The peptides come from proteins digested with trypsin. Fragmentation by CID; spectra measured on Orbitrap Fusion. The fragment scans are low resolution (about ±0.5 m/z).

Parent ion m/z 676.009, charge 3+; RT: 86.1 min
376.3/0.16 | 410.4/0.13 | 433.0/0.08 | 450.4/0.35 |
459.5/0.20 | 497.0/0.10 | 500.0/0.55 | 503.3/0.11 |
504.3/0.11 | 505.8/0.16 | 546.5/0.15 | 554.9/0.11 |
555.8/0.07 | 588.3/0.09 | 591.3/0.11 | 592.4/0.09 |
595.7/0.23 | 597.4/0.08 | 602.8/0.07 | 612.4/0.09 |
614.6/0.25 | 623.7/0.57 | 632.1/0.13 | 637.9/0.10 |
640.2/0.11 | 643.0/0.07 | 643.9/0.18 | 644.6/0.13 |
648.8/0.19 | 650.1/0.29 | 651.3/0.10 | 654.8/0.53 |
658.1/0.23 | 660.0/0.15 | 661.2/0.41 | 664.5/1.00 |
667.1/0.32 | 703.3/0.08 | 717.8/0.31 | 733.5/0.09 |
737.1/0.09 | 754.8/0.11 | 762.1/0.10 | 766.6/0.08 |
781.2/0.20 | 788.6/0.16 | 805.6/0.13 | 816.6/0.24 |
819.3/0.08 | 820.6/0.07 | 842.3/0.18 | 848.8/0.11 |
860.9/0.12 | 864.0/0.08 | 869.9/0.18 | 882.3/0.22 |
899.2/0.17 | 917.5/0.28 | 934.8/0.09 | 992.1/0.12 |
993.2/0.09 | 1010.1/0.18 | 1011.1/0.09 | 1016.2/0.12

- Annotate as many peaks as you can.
  - 503.3: y4
- 650.1: y5
- 781.2: y6
- 882.3: y7
- 505.8: y8^2
- 703.3: b4
- 623.7: b9^2
- 819.3: b12^2
- 869.9: b13^2
- 632.1: y5-H2O
- 500.0: b7-H2O^2
- 588.3: a3
- 917.5: b6 or b14-H2O^2
- 651.3: y5 isotope

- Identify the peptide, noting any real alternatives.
  [+229.1629]-QEESITVQTMM[+15.9949]NTLR 0.90 or [+229.1629]-QEESITVQTM[+15.9949]MNTLR 0.05
These differ only in where the modification sits.

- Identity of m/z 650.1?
  It is y5 at m/z 650.1: the last 5 residues (MNTLR), charge 1+.